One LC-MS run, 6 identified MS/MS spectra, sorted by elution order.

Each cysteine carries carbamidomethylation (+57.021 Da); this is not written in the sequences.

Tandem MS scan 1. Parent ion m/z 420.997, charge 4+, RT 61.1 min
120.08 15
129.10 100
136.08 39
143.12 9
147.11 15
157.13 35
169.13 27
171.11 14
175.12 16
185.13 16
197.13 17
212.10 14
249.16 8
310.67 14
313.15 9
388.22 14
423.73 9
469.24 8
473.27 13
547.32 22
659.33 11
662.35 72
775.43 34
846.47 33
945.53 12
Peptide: VKPNTPVVAIDTNGKK (0.90)
Assignments:
129.10 y1-H2O
143.12 internal VA-CO
147.11 y1
157.13 internal AI-CO
169.13 internal PV-CO
171.11 internal VA
185.13 internal AI
197.13 internal PV
212.10 internal PN
310.67 b6-NH3^2
313.15 internal PNT
388.22 y7^2
423.73 y8^2
473.27 y9^2
547.32 y5
662.35 y6
775.43 y7
846.47 y8
945.53 y9

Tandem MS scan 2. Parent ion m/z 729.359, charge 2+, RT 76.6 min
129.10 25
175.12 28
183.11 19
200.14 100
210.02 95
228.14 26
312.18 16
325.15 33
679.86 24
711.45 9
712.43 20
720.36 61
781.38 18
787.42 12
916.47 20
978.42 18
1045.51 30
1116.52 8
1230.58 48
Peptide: QVNAEEAQYLHR (0.99)
Assignments:
175.12 y1
200.14 a2
228.14 b2
312.18 y2
325.15 b3-NH3
720.36 p-H2O^2
787.42 y6
916.47 y7
1045.51 y8
1116.52 y9
1230.58 y10

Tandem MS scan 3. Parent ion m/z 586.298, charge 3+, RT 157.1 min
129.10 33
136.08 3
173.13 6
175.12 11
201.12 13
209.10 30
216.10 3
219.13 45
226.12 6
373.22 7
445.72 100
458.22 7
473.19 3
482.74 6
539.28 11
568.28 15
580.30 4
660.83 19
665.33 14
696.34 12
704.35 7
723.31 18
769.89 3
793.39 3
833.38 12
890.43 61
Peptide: HAEQQEKLLQDAFTV (0.99)
Assignments:
201.12 y2-H2O
209.10 b2
219.13 y2
482.74 b8^2
539.28 b9^2
580.30 p-H2O^3
660.83 b11^2
696.34 b12^2
723.31 b6
769.89 b13^2
833.38 b7-H2O

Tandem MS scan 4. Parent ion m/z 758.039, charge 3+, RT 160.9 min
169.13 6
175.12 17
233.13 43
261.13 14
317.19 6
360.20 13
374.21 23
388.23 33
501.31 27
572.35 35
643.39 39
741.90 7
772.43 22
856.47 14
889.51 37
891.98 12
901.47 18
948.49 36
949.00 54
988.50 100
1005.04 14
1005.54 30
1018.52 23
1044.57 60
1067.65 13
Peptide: GAQNGCILAGDNISEEAAIAAAR (0.90)
Assignments:
175.12 y1
317.19 y3
388.23 y4
501.31 y5
572.35 y6
643.39 y7
772.43 y8
901.47 y9
988.50 y10

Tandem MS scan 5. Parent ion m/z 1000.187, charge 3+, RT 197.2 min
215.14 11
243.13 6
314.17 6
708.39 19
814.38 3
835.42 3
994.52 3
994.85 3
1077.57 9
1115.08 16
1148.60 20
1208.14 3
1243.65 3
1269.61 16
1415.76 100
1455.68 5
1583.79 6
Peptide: ELAAEAGKPTWDWKPAVANTELFNAIR (0.90)
Assignments:
215.14 a2
243.13 b2
314.17 b3
708.39 y13^2
994.52 p-NH3^3
1077.57 y9
1115.08 y19^2
1148.60 y10
1269.61 b12
1415.76 y13
1455.68 b13
1583.79 b14

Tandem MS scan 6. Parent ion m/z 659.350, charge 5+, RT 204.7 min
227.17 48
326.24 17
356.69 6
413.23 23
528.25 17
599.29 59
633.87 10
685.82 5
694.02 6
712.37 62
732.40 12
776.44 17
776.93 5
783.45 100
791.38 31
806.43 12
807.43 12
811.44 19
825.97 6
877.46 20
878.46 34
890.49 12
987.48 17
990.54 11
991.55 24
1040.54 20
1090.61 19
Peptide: MAEEGEKLVLLDGQEVALRADTLVIADHTR (0.90)
Assignments:
227.17 internal LL
326.24 internal LVL
356.69 y6^2
413.23 y3
528.25 y4
599.29 y5
694.02 y19^3
712.37 y6
732.40 y13-NH3^2
776.44 y14^2
811.44 y7
825.97 y15^2
890.49 y16^2
987.48 b9
1040.54 y19^2

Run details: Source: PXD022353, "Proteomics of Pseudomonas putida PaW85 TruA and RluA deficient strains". Organism(s): Pseudomonas putida KT2440. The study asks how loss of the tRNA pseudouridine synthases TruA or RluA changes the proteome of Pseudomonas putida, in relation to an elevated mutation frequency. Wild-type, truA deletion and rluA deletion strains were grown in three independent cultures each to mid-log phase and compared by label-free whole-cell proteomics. Conditions of this sample: strain: PaW85 (KT2440 isogenic); material: whole cells; genotype: truA deletion; medium: M9 glucose + casamino acids; time: mid-log phase. Proteolytic enzyme: trypsin. Mass spectrometer: LTQ Orbitrap XL.